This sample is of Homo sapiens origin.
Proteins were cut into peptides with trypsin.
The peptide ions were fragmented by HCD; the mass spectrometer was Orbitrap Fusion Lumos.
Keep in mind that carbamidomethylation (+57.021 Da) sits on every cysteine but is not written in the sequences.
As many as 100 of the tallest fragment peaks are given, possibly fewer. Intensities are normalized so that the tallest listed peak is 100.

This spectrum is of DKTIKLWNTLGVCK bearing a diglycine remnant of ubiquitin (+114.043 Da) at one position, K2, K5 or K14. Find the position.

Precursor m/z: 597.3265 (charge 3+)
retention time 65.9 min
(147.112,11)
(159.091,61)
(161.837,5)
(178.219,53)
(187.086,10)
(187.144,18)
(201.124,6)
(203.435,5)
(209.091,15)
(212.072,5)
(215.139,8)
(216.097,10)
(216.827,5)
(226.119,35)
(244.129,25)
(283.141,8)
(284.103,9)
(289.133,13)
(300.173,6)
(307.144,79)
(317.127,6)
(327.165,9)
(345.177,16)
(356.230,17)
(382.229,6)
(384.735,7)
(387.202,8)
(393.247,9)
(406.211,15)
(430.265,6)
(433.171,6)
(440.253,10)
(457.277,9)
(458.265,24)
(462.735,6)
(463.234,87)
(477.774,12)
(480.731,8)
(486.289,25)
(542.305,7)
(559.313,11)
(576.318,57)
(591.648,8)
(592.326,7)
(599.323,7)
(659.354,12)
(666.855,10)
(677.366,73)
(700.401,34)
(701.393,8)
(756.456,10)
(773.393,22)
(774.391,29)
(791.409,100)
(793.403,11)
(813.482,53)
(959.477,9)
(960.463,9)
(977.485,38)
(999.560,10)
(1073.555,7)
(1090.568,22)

The location is K5: DKTIK[+114.0429]LWNTLGVCK. The fragment evidence, b2 at 244.129, b3 at 345.177 and b4 at 458.265, agrees with K5 but not with K2. A fit to y2 at 307.144, y4 at 463.234 and y6 at 677.366 is obtained with K5 and not with K14.

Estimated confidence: 99%
Labelled peaks:
147.112,y1
307.144,y2
406.211,y3
463.234,y4
576.318,y5
677.366,y6
791.409,y7
977.485,y8
1090.568,y9
666.855,y10^2
244.129,b2
345.177,b3
458.265,b4
700.401,b5
813.482,b6
999.560,b7
289.133,y2-H2O
659.354,y6-H2O
773.393,y7-H2O
387.202,y7-H2O^2
959.477,y8-H2O
960.463,y8-NH3
480.731,y8-NH3^2
1073.555,y9-NH3
226.119,b2-H2O
327.165,b3-H2O
440.253,b4-H2O
599.323,b9-NH3^2
430.265,a4
591.648,parent-NH3^3
187.144,internal TI-CO
215.139,internal TI
216.097,internal NT
300.173,internal LW
317.127,internal GVC
356.230,internal IK[+114.0429]
457.277,internal TIK[+114.0429]
542.305,internal K[+114.0429]LW
159.091,immonium W